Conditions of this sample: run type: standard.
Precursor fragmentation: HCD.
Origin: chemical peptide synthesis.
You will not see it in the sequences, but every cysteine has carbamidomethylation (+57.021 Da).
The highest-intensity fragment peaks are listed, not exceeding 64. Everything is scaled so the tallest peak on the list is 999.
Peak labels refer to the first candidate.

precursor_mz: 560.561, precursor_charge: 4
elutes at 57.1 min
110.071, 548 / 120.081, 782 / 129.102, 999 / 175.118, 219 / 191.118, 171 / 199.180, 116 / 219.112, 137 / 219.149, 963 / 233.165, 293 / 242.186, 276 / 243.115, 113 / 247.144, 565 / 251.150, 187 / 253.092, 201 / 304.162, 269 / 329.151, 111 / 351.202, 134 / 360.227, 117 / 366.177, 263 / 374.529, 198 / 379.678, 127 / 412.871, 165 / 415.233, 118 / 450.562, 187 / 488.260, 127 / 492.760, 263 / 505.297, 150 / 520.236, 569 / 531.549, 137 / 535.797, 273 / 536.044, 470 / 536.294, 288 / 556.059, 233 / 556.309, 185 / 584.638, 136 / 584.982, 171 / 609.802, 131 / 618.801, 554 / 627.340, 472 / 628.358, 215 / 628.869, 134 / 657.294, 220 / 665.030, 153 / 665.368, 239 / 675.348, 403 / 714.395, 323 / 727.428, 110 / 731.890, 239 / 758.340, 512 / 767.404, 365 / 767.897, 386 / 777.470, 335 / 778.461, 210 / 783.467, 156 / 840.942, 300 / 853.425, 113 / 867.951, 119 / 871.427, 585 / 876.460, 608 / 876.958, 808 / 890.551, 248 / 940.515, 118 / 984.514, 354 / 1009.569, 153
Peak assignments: 110.071: imm H | 120.081: imm F | 175.118: y1 | 191.118: internal AF-CO | 219.112: internal AF | 219.149: a2 | 242.186: internal LK | 247.144: b2 | 251.150: internal HL | 253.092: internal DH | 304.162: y2 | 329.151: y5^2+ | 360.227: b3 | 366.177: internal LDH | 374.529: y9^3+ | 379.678: y6^2+ | 412.871: y10^3+ | 450.562: y11^3+ | 488.260: y12^3+ | 492.760: y8^2+ | 520.236: y4 | 535.797: y18^4+ | 536.044: y18^4+ iso1 | 536.294: y18^4+ iso2 | 556.059: precursor-H2O^4+ | 556.309: precursor-NH3^4+ | 584.638: y15^3+ | 609.802: y10-H2O^2+ | 618.801: y10^2+ | 627.340: y16^3+ | 628.358: b11^2+ | 657.294: y5 | 665.030: y17^3+ | 665.368: y17^3+ iso1 | 675.348: y11^2+ | 731.890: y12^2+ | 758.340: y6 | 767.404: y13^2+ | 777.470: b7 | 783.467: b14-NH3^2+ | 840.942: y14^2+ | 853.425: y7-H2O | 867.951: y15-NH3^2+ | 871.427: y7 | 876.460: y15^2+ | 876.958: y15^2+ iso1 | 890.551: b8 | 940.515: y16^2+ | 984.514: y8
Suggested sequence: VFLKAFALLDHLITHSEER, 99%
Monoisotopic mass: 2238.2161 Da
Matched intensity: 81%
Bond coverage: 17 of 18
Neutral mass: 2238.215 Da